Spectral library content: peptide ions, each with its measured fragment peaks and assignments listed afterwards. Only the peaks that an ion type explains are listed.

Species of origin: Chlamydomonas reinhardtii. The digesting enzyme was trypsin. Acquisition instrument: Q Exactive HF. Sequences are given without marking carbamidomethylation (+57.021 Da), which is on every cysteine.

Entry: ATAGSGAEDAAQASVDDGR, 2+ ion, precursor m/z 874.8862
173.093	2	b2
226.120	2	b3-H2O
232.141	11	y2
273.120	2	internal-AGSG
301.150	1	b4
347.168	12	y3
370.174	3	b5-H2O
427.195	4	b6-H2O
462.194	8	y4
498.227	2	b7-H2O
561.262	6	y5
627.276	2	b8-H2O
645.275	2	b8
648.294	30	y6
719.333	49	y7
742.301	4	b9-H2O
830.367	20	y8-NH3
847.393	36	y8
918.425	72	y9
989.465	73	y10
1104.491	86	y11
1215.516	13	y12-H2O
1233.538	94	y12
1304.577	44	y13
1361.598	100	y14
1448.630	25	y15
1505.645	27	y16
Certainty: 99%